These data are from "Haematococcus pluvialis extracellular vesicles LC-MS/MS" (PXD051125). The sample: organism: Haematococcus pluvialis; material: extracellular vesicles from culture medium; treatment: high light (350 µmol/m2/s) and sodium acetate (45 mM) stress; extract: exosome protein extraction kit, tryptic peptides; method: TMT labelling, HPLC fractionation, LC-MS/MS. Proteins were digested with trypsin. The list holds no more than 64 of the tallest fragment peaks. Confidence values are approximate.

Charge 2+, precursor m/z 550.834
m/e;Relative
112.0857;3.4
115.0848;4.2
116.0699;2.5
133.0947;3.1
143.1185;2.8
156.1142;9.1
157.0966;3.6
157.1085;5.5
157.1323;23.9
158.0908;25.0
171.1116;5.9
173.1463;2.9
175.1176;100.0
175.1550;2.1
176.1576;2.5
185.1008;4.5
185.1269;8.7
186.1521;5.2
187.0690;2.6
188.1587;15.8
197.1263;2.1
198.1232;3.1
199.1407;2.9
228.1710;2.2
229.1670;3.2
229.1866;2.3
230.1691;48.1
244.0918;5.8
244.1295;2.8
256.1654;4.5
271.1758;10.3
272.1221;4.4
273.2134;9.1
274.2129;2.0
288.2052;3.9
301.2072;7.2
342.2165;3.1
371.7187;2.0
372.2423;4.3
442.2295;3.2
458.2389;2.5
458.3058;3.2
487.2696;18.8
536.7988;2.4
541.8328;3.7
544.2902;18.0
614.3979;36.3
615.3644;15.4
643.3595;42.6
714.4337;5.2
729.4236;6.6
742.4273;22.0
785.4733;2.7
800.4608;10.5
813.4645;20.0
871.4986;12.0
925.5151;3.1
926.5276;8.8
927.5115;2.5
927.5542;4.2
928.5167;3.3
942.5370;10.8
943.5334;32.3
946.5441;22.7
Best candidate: (+229.16)-AADGVVAIR 0.99
Elemental formula: C45[13C]4H86N13[15N]O14 | Calculated monoisotopic mass: 1099.6552 Da | Explained intensity: 73% | Cleavages seen: 8 of 8 | Protein match: 26S proteasome non-ATPase regulatory subunit 1 homolog (HaLaN_17788, A0A699ZNY0) | Observed mass: 1099.653 Da
What each peak is:
m/z 175.1176: y1
m/z 230.1691: intact tag
m/z 643.3595: b5
m/z 614.3979: y6
m/z 158.0908: y1-17
m/z 157.1323: int(AI-28)
m/z 742.4273: b6
m/z 813.4645: b7
m/z 487.2696: b3
m/z 544.2902: b4
m/z 615.3644: a5
m/z 800.4608: y8
m/z 271.1758: y2-17
m/z 273.2134: a1
m/z 185.1269: int(AI)
m/z 301.2072: b1
m/z 729.4236: y7
m/z 171.1116: int(VA)
m/z 244.0918: int(ADG)
m/z 157.1085: y1-18
m/z 714.4337: a6
m/z 256.1654: int(GVV)
m/z 272.1221: int(DGV)
m/z 372.2423: b2
m/z 288.2052: y2
m/z 541.8328: prec-18^2
m/z 157.0966: int(GV)
m/z 112.0857: imm(R-17)
m/z 458.3058: y4
m/z 342.2165: y3-17
m/z 143.1185: int(VA-28)
m/z 785.4733: a7
m/z 187.0690: int(AD)